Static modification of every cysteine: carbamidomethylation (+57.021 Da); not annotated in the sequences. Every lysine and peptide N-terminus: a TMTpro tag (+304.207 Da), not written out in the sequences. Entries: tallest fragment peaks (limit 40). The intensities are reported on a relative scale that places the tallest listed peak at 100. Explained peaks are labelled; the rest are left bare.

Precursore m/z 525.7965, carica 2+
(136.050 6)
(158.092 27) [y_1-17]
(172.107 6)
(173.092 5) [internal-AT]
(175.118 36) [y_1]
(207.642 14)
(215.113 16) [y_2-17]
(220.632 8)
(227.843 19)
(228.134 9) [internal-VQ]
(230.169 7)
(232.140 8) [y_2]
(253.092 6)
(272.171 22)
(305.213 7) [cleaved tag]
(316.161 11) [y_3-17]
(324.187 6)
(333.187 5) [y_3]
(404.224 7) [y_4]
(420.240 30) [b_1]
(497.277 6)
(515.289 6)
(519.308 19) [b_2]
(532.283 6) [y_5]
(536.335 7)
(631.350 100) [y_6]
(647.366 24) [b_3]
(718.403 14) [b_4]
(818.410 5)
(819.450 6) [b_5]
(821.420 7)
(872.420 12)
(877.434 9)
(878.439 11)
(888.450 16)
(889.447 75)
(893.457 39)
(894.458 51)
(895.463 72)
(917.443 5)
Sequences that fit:
* DVQATGR - 0.99
Mods: only the fixed ones | Calculated mass: 1049.5790 Da | Error: -0.5 ppm | Matched intensity: 44% | Cleavages seen: 6 of 6 | Protein match: Zinc finger CCCH-type antiviral protein 1 (ZC3HAV1, Q7Z2W4) | Residues: 471-477 | Protein's organism: Homo sapiens | Precursor neutral mass: 1049.578 Da | Order not shown by the fragments: none

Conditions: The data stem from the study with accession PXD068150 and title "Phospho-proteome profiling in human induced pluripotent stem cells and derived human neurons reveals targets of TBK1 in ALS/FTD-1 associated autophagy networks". The specimen is from Homo sapiens. Conditions of this sample: method: TMTpro 18-plex, Orbitrap HCD MS2. Enzymatic digestion was performed using trypsin. Fragmentation used: HCD.